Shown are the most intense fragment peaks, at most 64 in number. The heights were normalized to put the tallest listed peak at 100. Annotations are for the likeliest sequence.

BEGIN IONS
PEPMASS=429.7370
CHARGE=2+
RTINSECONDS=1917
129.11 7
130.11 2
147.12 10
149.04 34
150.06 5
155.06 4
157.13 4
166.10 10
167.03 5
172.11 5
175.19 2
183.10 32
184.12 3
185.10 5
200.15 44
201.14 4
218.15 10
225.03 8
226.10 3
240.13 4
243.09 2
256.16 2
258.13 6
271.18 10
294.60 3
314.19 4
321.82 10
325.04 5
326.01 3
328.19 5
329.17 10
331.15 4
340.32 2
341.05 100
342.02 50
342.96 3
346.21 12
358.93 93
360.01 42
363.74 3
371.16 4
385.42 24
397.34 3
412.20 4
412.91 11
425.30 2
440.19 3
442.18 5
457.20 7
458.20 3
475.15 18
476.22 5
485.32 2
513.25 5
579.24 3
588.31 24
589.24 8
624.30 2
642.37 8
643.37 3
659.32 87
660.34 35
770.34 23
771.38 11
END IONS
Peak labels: y1-H2O = 129.11 | y1 = 147.12 | a2 = 172.11 | b2-NH3 = 183.10 | b2 = 200.15 | y2 = 218.15 | a3 = 243.09 | b3 = 271.18 | y3-H2O = 328.19 | y3-NH3 = 329.17 | y3 = 346.21 | y7-H2O(2+) = 385.42 | y4-H2O = 457.20 | y4 = 475.15 | y4 isotope = 476.22 | b5 = 513.25 | y5 = 588.31 | y5 isotope = 589.24 | b6-NH3 = 624.30 | y6-NH3 = 642.37 | y6-NH3 isotope = 643.37 | y6 = 659.32 | y6 isotope = 660.34 | y7-NH3 = 770.34 | y7-NH3 isotope = 771.38
Peptide call: AQALEQAK
Chance of being right: 0.99
Share of listed intensity explained: 47%; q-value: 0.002; Protein match: SPARC-related modular calcium-binding protein 1 (Smoc1, Q8BLY1); Position in protein: 99-106; Protein's organism: Mus musculus; Observed mass: 857.459 Da; Order not fixed by the main ion series: A1-Q2

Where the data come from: Species of origin: Mus musculus. Sample conditions: material: foetal testis; time: embryonic day 16.5; genotype: wild type; treatment: benzonase; extract: anti-HA immunoprecipitation. Proteolysis was carried out with trypsin. Precursors were fragmented using HCD; instrument: Orbitrap Fusion Lumos. The fragment scans are low resolution (about ±0.5 m/z).